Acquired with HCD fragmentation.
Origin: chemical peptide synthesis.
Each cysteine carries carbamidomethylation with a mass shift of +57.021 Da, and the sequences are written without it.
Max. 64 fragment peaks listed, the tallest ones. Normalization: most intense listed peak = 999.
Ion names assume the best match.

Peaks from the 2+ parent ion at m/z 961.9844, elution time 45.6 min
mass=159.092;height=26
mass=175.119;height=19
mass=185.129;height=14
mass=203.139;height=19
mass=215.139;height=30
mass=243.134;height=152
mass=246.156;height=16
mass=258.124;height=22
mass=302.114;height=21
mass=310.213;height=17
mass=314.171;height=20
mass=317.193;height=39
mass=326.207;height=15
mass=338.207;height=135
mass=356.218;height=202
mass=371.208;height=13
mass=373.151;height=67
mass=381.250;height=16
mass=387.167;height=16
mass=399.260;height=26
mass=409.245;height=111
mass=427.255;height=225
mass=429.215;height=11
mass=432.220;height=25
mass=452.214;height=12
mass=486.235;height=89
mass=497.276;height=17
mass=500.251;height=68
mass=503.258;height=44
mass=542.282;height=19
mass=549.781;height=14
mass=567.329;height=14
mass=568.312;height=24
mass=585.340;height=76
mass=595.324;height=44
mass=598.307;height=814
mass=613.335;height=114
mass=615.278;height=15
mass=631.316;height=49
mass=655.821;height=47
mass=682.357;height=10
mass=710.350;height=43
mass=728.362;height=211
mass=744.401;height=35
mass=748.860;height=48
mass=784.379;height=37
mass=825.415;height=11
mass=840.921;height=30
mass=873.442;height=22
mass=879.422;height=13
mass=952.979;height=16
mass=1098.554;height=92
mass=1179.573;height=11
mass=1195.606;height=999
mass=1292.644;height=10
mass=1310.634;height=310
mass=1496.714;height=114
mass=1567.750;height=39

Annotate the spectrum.
175.119 (y1); 246.156 (y2); 317.193 (y3); 432.220 (y4); 503.258 (y5); 631.316 (y6); 744.401 (y7); 873.442 (y8); 1098.554 (y10); 549.781 (y10^2); 1195.606 (y11); 598.307 (y11^2); 1310.634 (y12); 655.821 (y12^2); 1496.714 (y13); 748.860 (y13^2); 1567.750 (y14); 784.379 (y14^2); 840.921 (y15^2); 243.134 (b2); 356.218 (b3); 427.255 (b4); 613.335 (b5); 728.362 (b6); 825.415 (b7); 1179.573 (b10); 1292.644 (b11); 486.235 (y5-17); 338.207 (b3-18); 409.245 (b4-18); 595.324 (b5-18); 710.350 (b6-18); 215.139 (a2); 399.260 (a4); 585.340 (a5); 952.979 (precursor-18^2); 185.129 (LA internal); 258.124 (AW internal); 302.114 (WD internal); 371.208 (LAW internal); 373.151 (AWD internal); 452.214 (PPQE internal); 159.092 (immonium W)

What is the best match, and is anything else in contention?
ELLAWDPPQELQADAAR, 99%

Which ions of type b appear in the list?
b2, b3, b4, b5, b6, b7, b10 and b11.

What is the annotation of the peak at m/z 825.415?
The identity of the m/z 825.415 peak is b7: the first 7 residues (ELLAWDP), charge 1+.